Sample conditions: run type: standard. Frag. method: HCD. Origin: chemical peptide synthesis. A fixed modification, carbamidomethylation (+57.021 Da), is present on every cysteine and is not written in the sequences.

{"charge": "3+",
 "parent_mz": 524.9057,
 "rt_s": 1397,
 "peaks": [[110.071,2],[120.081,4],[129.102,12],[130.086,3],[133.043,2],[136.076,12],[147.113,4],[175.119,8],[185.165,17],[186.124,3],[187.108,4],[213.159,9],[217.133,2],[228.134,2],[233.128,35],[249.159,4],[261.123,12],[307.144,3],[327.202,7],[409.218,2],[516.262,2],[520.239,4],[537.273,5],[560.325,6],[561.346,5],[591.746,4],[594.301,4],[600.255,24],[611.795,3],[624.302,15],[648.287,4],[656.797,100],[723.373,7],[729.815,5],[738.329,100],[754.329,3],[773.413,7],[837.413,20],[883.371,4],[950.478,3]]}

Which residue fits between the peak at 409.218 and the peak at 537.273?
A residue mass of 128.059, that of glutamine (Q), matches the observed gap of 128.055.

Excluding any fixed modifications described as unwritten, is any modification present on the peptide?
Nope.

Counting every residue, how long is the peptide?
Residue count: 12.

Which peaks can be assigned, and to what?
120.081 imm F, 133.043 imm C(cam), 136.076 imm Y, 175.119 y1, 233.128 a2, 261.123 b2, 409.218 y3, 520.239 y8^2+, 537.273 y4, 591.746 y9-17^2+, 594.301 y5, 600.255 y9^2+, 648.287 y10-17^2+, 656.797 y10^2+, 729.815 y11-17^2+, 738.329 y11^2+, 754.329 y6, 883.371 y7

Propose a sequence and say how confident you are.
1. PYLCRECGQSFR | very strong, 99%